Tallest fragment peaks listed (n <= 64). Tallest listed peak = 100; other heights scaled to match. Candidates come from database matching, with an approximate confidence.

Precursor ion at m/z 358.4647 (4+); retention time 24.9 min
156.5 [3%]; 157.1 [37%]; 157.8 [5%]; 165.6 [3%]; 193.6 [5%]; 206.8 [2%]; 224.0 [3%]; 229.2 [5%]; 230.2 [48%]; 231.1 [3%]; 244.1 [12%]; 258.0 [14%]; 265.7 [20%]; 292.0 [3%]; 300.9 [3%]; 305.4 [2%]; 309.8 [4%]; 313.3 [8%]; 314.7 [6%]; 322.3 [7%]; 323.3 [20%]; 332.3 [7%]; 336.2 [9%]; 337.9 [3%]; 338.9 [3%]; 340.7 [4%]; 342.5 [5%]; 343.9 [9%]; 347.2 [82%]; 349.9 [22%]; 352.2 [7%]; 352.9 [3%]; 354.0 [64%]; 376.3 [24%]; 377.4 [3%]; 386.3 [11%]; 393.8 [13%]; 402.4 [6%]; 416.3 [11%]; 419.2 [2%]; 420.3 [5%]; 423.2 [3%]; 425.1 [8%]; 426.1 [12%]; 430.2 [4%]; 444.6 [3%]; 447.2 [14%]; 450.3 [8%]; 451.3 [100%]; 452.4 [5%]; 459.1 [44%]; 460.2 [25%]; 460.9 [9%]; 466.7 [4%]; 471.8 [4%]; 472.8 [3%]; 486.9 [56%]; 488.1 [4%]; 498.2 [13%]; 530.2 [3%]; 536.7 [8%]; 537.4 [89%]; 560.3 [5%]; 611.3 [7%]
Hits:
#1 (+229.16)-RSGLEEPGK(+229.16), probability 85%
#2 something unlisted, probability 15%
Modified residues: a TMT 6/10/11-plex tag on the N-terminus and a TMT 6/10/11-plex tag on K9 | Chemical formula: C56[13C]8H109N15[15N]2O19 | Bond coverage: 2 of 8 | Observed mass: 1429.830 Da | Stretches of unproven order: S2-G8
Interpreted peaks:
- 265.7: b3++ or y3++
- 354.0: prec-H2O++++
- 376.3: y1
- 377.4: y1 M+1
- 386.3: b1
- 416.3: y2-NH3
- 451.3: y6++ or b6++

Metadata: organism=Mus musculus. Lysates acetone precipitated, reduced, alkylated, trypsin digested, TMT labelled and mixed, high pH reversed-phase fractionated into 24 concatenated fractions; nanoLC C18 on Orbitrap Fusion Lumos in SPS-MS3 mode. Cleaved with trypsin. Fragmentation: CID. Fragment tolerance: 0.5 m/z.